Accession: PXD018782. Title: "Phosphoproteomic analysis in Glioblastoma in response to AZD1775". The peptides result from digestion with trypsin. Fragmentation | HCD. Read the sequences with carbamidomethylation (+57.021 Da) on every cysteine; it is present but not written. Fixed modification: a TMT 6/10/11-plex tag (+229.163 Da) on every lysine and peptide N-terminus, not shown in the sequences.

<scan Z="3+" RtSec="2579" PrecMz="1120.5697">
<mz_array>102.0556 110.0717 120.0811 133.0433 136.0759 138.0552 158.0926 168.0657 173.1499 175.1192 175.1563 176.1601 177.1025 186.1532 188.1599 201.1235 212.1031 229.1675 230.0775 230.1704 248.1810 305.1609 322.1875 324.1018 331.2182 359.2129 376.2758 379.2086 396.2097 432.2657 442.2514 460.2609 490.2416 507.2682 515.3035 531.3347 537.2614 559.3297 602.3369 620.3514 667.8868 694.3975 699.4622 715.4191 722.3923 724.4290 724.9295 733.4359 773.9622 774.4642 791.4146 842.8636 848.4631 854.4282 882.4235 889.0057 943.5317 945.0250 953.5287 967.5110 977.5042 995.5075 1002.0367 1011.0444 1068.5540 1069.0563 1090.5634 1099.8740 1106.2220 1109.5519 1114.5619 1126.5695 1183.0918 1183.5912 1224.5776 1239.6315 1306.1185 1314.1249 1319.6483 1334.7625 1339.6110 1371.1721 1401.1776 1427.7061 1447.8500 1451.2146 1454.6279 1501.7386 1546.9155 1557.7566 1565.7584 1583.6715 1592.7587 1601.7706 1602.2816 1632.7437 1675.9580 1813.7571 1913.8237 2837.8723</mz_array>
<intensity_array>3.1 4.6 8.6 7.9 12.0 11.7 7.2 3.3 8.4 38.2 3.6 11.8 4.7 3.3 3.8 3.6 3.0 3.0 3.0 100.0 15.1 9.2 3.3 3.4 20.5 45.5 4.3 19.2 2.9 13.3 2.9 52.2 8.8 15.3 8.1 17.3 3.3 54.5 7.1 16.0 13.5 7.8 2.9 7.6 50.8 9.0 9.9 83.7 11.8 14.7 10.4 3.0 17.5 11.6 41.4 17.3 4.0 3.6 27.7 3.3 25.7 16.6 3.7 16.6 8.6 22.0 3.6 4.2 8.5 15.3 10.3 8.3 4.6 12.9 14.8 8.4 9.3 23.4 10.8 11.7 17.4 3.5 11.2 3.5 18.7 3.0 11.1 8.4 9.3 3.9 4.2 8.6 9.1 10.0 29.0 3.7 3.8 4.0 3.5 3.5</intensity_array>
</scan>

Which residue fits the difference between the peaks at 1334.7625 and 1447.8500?
Taking the difference yields 113.0875, in agreement with leucine or isoleucine (L/I), residue mass 113.0841.

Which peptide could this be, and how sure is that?
ETVYCLNDDDETEVLKEDIIQGFR
Estimated confidence: 0.99
Alternatives: nothing close

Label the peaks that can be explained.
102.06 imm. E
120.08 imm. F
133.04 imm. C(cam)
136.08 imm. Y
158.09 y1-NH3
175.12 y1
201.12 TV internal
230.08 ND internal
230.17 tag ion
305.16 y2-NH3
322.19 y2
324.10 YC internal
331.22 a1
359.21 b1
379.21 y3
432.27 a2
442.25 b2-H2O
460.26 b2
490.24 y4-NH3
507.27 y4
531.33 a3
559.33 b3
602.34 KED internal
620.35 y5
667.89 y9 2+
694.40 a4
699.46 EVLK internal
715.42 y10-H2O 2+
722.39 b4
724.43 y10 2+
724.93 y10 2+ M+1
733.44 y6
773.96 y11 2+
774.46 y11 2+ M+1
848.46 y7
854.43 a5
882.42 b5
889.01 y13 2+
953.53 y14 2+
967.51 a6
977.50 y8
995.51 b6
1002.04 y15-H2O 2+
1011.04 y15 2+
1068.55 y16 2+
1109.55 b7
1114.56 p-H2O 3+
1183.09 y18 2+
1224.58 b8
1239.63 y19 2+
1314.12 b18 2+
1319.65 y20 2+
1334.76 y9
1339.61 b9
1401.18 y21 2+
1447.85 y10
1454.63 b10
1546.92 y11
1583.67 b11
1675.96 y12
1813.76 b13

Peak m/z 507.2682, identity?
For m/z 507.2682, the assignment is y4: the last 4 residues (QGFR), charge 1+.

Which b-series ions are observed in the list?
b1, b2, b3, b4, b5, b6, b7, b8, b9, b10, b11, b13 and b18.